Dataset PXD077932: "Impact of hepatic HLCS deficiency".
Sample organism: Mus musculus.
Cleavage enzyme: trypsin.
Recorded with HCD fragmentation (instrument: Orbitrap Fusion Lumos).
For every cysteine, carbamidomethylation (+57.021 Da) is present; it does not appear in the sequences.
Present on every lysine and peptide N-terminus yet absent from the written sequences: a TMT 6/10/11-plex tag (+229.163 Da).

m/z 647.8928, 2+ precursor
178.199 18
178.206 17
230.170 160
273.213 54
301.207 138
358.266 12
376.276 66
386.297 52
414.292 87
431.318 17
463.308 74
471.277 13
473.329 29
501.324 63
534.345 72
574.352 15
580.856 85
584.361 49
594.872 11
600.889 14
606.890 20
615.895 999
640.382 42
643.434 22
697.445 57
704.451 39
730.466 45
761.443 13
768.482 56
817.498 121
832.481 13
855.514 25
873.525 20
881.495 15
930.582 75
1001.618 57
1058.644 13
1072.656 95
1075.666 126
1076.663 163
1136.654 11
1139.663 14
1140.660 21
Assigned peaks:
376.276 → y1 +K
463.308 → y2 +S
534.345 → y3 +A
881.495 → y6 +SM(ox)L
301.207 → b1 +A
414.292 → b2 +I
501.324 → b3 +S
761.443 → b5 +M(ox)L
832.481 → b6 +A
358.266 → y1-H2O
730.466 → y5-CH4SO
817.498 → y6-CH4SO
930.582 → y7-CH4SO
584.361 → b4-CH4SO
697.445 → b5-CH4SO
768.482 → b6-CH4SO
855.514 → b7-CH4SO
273.213 → a1
386.297 → a2
473.329 → a3
615.895 → p-CH4SO^2
230.170 → whole tag
Assignment: AISM(ox)LASK
Estimated confidence: 0.99
Next best: -
Modified residues: oxidation on M4
Calculated mass: 1293.7732 Da
Precursor mass error: -1.7 ppm
Bonds covered: 6 of 7
Cleavage: one end was not made by the enzyme